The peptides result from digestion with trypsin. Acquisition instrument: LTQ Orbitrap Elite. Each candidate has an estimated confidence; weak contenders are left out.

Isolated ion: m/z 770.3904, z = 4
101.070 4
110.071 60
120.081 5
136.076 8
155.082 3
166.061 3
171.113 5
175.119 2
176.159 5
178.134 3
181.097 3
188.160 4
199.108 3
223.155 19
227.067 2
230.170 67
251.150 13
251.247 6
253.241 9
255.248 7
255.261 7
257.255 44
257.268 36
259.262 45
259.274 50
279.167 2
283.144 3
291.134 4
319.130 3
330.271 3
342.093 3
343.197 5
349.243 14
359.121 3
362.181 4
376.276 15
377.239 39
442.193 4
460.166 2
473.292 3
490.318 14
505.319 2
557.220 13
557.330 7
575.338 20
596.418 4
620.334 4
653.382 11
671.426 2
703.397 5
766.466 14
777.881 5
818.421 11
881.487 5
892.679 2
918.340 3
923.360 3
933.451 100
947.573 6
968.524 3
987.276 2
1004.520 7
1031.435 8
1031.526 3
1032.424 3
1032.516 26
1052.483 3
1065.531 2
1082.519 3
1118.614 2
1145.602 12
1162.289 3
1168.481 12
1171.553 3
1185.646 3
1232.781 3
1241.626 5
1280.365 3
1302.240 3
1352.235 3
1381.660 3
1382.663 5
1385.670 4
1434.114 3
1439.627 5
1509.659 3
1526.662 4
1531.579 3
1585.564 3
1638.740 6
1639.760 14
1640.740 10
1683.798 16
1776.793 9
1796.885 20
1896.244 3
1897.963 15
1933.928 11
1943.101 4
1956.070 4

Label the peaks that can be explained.
376.276 y1, 490.318 y2, 653.382 y3, 766.466 y4, 881.487 y5, 968.524 y6, 620.334 y8²⁺, 777.881 y11²⁺, 1683.798 y12, 1796.885 y13, 1933.928 y14, 377.239 b1, 575.338 b3, 703.397 b4, 818.421 b5, 933.451 b6, 1032.516 b7, 1145.602 b8, 473.292 y2-NH3, 1065.531 y7-H2O, 557.330 b3-H2O, 349.243 a1, 1004.520 a7, 171.113 internal-PT-CO, 181.097 internal-PT-H2O, 199.108 internal-PT, 223.155 internal-IH-CO, 251.150 internal-IH, 359.121 internal-QDD, 442.193 internal-PTQD, 460.166 internal-TQDD, 557.220 internal-PTQDD, 101.070 immonium Q, 110.071 immonium H, 120.081 immonium F, 136.076 immonium Y, 230.170 whole tag

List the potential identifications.
1) [TMT6plex]-FPTQDDVIHLQ[Deamidated]AEDRDSDLYNK[TMT6plex] [99%]

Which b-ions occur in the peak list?
b1, b3, b4, b5, b6, b7 and b8.

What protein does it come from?
Cadherin domain-containing protein (MGAL_10B071601, A0A8B6GW69), residues 1529 to 1550.

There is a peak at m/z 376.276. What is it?
mz=376.276; ion=y1; description=the last residue (K), charge 1+